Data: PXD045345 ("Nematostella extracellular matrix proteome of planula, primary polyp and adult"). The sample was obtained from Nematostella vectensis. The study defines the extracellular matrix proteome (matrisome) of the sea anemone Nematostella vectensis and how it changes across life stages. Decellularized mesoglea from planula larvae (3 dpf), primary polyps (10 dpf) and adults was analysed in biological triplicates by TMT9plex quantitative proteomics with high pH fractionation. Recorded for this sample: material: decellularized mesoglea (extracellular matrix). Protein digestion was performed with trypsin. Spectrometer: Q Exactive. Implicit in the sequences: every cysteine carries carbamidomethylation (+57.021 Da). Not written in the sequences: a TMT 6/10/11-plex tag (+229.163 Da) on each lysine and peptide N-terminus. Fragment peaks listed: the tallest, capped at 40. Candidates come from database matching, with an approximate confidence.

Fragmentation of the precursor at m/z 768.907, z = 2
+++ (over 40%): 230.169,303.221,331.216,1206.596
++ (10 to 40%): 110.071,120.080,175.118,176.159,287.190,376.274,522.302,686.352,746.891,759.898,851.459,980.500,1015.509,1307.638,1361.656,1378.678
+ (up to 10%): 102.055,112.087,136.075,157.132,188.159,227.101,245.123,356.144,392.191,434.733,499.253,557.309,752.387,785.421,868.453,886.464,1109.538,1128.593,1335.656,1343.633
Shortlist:
- TPEEVTELFSR | 0.99
Mods: only the fixed ones | Molecular formula: C65[13C]4H110N15[15N]O23 | Theoretical neutral mass: 1535.8034 Da | Intensity explained: 72% | Cleavages seen: 9 of 10 | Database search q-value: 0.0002 | From protein: C2 domain-containing protein (NEMVEDRAFT_v1g242832, A7S4P7) | Location: 543-553 | Residues the ladder does not order: F9-S10
Peak annotations: 102.055 Imm-E | 112.087 Imm-R-NH3 | 120.080 Imm-F | 175.118 y1 | 227.101 int. PE | 230.169 cleaved tag | 245.123 y2-NH3 | 303.221 a1 | 331.216 b1 | 356.144 int. PEE | 392.191 y3-NH3 | 522.302 y4 | 557.309 b3 | 686.352 b4 | 752.387 y6 | 759.898 precursor-H2O++ | 785.421 b5 | 851.459 y7 | 868.453 b6-H2O | 886.464 b6 | 980.500 y8 | 1015.509 b7 | 1109.538 y9 | 1128.593 b8 | 1206.596 y10